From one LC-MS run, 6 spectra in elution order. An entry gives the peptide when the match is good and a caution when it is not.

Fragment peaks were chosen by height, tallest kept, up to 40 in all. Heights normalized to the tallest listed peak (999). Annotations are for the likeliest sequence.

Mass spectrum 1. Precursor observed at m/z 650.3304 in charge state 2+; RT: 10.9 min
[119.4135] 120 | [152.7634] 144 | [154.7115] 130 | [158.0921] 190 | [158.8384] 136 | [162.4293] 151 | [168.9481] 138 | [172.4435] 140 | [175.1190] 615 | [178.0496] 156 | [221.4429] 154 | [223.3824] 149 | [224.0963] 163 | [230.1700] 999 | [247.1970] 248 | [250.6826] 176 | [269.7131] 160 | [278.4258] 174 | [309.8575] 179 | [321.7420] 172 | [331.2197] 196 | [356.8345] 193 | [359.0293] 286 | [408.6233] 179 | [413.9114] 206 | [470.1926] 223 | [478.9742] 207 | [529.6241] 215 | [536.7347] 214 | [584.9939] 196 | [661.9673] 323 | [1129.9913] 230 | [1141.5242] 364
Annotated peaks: none
Leading candidate: unidentified

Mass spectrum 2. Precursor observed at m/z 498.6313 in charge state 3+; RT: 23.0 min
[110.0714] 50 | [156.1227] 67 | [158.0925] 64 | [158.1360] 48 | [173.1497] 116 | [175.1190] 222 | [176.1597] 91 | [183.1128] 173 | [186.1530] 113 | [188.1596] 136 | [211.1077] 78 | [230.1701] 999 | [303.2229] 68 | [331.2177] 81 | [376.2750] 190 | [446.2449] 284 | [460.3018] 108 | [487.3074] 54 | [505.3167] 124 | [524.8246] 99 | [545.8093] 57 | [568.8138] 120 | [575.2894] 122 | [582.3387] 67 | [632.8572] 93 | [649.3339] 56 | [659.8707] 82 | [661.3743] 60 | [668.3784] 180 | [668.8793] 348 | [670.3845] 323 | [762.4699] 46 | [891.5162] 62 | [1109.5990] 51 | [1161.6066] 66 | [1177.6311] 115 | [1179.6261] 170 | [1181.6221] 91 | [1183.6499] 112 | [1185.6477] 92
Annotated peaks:
| m/z | ion |
|---|---|
| 376.2750 | y1 |
| 505.3167 | y2 |
| 460.3018 | y4(2+) |
| 524.8246 | y5(2+) |
| 582.3387 | y6(2+) |
| 331.2177 | b1 |
| 446.2449 | b2 |
| 575.2894 | b3 |
| 487.3074 | y2-18 |
| 303.2229 | a1 |
| 230.1701 | intact tag |
Leading candidate: [+229.1629]-TDEGK[+229.1629]EK[+229.1629]
ID confidence: 0.85
Mods: a TMT 6/10/11-plex tag on the N-terminus, a TMT 6/10/11-plex tag on K5 and a TMT 6/10/11-plex tag on K7 | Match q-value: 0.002

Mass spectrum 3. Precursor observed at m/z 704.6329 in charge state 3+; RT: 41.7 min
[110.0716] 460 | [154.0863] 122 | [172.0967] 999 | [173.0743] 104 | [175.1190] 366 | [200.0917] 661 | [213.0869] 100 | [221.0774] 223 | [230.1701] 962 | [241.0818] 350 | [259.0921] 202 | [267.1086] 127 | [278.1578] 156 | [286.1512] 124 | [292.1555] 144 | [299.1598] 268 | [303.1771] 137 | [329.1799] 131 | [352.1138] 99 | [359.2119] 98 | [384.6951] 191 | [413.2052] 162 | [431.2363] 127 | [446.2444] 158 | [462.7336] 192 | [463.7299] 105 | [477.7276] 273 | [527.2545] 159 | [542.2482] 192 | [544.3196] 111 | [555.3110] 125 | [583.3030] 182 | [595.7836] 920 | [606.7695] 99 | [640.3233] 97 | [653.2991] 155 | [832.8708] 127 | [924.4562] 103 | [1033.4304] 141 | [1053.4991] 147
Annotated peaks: none
Leading candidate: no peptide assigned

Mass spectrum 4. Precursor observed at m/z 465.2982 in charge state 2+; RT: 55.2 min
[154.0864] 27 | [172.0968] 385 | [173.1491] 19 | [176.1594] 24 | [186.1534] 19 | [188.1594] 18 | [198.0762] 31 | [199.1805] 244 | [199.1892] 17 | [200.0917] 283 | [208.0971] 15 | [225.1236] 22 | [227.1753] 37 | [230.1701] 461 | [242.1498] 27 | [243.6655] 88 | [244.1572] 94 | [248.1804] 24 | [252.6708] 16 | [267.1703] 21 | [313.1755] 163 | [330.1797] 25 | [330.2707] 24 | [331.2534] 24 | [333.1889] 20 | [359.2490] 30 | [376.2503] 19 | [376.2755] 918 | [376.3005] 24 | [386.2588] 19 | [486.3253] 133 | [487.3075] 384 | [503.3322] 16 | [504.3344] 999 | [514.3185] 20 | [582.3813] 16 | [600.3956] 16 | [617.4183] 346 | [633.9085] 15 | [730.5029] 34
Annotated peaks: none
Leading candidate: unknown

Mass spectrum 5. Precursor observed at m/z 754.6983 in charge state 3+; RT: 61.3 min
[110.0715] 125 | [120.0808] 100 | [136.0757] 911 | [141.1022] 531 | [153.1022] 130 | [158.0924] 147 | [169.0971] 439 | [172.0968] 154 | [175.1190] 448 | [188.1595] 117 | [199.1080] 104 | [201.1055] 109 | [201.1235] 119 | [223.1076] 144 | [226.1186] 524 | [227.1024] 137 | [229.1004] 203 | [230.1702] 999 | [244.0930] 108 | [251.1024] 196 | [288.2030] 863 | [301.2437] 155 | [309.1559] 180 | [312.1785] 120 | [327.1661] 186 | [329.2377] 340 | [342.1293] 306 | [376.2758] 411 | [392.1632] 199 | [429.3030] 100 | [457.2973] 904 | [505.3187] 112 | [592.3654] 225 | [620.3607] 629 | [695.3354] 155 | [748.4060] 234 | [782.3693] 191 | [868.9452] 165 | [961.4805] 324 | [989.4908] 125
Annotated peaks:
| m/z | ion |
|---|---|
| 175.1190 | y1 |
| 288.2030 | y2 |
| 695.3354 | y5 |
| 782.3693 | y6 |
| 329.2377 | b1 |
| 457.2973 | b2 |
| 620.3607 | b3 |
| 961.4805 | b6 |
| 158.0924 | y1-17 |
| 301.2437 | a1 |
| 429.3030 | a2 |
| 592.3654 | a3 |
| 199.1080 | internal PE-28 |
| 201.1235 | internal LS |
| 223.1076 | internal SY-28 |
| 227.1024 | internal PE |
| 244.0930 | internal QD |
| 251.1024 | internal SY |
| 342.1293 | internal PED |
| 136.0757 | imm. Y |
| 230.1702 | intact tag |
Leading candidate: [+229.1629]-VQYPEDYQDLSYEDLR
ID confidence: 0.98
Mods: a TMT 6/10/11-plex tag on the N-terminus | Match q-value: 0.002

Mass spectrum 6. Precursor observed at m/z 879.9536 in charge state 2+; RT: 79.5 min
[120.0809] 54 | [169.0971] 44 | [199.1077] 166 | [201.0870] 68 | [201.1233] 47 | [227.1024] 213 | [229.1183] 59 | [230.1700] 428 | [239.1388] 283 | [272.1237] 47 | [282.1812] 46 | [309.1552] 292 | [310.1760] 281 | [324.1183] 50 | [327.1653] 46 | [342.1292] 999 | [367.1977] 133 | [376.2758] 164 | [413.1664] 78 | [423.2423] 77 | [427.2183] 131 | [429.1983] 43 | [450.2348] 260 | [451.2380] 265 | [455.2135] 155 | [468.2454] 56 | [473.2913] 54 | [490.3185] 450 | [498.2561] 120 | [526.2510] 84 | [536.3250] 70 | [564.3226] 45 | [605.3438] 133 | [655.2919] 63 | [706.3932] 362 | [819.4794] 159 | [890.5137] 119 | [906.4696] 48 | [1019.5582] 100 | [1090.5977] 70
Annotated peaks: none
Leading candidate: unknown

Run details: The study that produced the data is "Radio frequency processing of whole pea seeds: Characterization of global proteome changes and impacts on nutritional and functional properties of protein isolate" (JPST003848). Sample species: Lathyrus oleraceus subsp. oleraceus. Conditions of this sample: material: seed protein isolate. Protein cleavage by trypsin. Spectra were acquired by HCD fragmentation; the instrument was Q Exactive.